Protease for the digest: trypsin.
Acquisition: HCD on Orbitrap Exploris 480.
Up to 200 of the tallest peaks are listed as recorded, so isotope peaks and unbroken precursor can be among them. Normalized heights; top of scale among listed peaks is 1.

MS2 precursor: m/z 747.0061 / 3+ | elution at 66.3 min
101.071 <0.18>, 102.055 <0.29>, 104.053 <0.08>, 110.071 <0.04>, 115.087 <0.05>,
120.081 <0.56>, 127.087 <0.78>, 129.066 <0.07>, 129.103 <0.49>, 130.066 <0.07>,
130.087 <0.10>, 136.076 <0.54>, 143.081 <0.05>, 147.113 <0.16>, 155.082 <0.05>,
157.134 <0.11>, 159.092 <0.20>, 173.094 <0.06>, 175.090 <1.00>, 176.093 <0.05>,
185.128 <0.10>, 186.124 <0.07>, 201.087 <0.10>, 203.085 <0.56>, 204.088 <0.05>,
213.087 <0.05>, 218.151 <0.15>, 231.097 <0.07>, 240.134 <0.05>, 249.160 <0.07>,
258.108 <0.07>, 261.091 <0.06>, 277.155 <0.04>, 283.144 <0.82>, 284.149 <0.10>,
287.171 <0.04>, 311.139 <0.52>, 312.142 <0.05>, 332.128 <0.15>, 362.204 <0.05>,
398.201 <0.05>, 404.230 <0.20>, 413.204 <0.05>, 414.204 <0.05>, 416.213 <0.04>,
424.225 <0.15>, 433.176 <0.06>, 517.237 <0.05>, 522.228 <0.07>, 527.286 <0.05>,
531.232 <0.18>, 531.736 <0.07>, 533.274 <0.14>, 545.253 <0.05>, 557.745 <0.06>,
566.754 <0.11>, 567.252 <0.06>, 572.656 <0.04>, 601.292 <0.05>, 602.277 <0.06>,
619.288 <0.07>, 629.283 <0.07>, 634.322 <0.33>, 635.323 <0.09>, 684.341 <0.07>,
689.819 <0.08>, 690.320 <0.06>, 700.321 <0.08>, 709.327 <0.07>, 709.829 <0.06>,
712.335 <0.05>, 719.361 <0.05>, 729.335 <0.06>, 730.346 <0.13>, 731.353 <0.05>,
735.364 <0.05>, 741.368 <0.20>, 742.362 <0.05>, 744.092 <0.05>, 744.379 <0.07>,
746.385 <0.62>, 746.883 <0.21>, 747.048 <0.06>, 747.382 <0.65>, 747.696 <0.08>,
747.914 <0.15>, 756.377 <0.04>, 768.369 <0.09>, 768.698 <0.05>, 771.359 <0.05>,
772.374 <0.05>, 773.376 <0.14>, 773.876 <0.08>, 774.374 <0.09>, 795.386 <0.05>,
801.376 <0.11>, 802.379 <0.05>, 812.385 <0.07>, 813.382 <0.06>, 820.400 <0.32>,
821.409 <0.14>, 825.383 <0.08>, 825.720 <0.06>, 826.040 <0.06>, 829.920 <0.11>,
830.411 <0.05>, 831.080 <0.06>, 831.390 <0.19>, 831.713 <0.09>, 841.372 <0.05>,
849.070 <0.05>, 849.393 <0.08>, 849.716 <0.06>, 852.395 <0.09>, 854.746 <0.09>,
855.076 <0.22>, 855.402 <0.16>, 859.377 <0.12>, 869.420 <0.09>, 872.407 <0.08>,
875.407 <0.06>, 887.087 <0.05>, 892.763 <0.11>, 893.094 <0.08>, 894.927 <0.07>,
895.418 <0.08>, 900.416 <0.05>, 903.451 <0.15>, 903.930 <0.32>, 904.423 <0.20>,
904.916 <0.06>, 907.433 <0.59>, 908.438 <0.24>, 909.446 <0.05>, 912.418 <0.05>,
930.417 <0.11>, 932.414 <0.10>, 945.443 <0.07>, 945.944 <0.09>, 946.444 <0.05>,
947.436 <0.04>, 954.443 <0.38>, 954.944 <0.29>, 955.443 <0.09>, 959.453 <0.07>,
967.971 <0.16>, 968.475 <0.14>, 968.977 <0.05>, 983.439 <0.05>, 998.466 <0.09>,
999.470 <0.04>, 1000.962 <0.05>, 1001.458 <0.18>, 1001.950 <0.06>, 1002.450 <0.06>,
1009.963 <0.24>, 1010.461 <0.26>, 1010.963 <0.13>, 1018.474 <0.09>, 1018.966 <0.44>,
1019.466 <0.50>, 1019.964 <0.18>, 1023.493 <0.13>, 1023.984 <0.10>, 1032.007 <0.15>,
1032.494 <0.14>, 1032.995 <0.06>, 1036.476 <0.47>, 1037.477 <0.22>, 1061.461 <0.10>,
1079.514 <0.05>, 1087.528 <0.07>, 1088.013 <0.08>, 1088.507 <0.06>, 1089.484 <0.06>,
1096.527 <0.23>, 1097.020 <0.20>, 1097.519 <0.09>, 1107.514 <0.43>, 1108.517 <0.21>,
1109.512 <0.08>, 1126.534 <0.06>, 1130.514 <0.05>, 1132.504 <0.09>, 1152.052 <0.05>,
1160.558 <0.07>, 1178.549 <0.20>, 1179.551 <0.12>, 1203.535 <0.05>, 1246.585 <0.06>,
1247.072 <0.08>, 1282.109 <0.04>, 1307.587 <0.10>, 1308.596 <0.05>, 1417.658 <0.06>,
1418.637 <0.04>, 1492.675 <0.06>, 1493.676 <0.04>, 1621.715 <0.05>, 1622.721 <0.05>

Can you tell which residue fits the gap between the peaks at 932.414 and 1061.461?
Measured gap 129.047 versus residue mass 129.043: a match to glutamate (E).

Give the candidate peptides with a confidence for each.
AMETGKEGQEAAESWTEWAK
Confidence: 99%

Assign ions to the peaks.
a2 175.090
y7 907.433
b2 203.085
y18²⁺ iso1 1019.466
y1-H2O 129.103
y8 1036.476
y18²⁺ 1018.966
y9 1107.514
y17²⁺ 954.443
y5 634.322
y16²⁺ 903.930
y6 820.400
immonium E 102.055
y17²⁺ iso1 954.944
y18-H2O²⁺ iso1 1010.461
y18-H2O²⁺ 1009.963
y7 iso1 908.438
y8 iso1 1037.477
y9 iso1 1108.517
y10 1178.549
immonium W 159.092
a9 904.423
y3 404.230
b10²⁺ 531.232
immonium Q 101.071
y18²⁺ iso2 1019.964
y1 147.113
b3 332.128
y2 218.151
y6 iso1 821.409
y4 533.274
y18-H2O²⁺ iso2 1010.963
y10 iso1 1179.551
b11²⁺ 566.754
b10 1061.461
int. EA 201.087
y11 1307.587
y1-NH3 130.087
b9 932.414
b11 1132.504
y8-H2O 1018.474
y5 iso1 635.323
y17²⁺ iso2 955.443
y17-H2O²⁺ iso1 945.944
y9 iso2 1109.512
immonium M 104.053
y12-H2O²⁺ 709.327
int. QE 258.108
b10-H2O²⁺ 522.228
b10²⁺ iso1 531.736
y17-H2O²⁺ 945.443
int. GK 186.124
int. ET 231.097
b4 433.176
y13 1492.675
b11-H2O²⁺ 557.745
y15²⁺ 875.407
int. ME 261.091
b11²⁺ iso1 567.252
y12-H2O²⁺ iso1 709.829
int. EA-CO 173.094
b12²⁺ 602.277
y14 iso1 1622.721
y7 iso2 909.446
a2 iso1 176.093
y17-H2O²⁺ iso2 946.444
y9-H2O²⁺ 545.253
y14 1621.715
y11 iso1 1308.596
b2 iso1 204.088
b12 1203.535
int. AA 143.081
int. AA-CO 115.087
int. ET-H2O 213.087
y13 iso1 1493.676
y12-NH3 1418.637
int. ETGK 416.213
int. TGK 287.171

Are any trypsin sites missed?
1, on the C-terminal side of K6.

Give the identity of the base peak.
The signal at m/z 175.090 is annotated a2: the first 2 residues (AM), charge 1+, minus CO.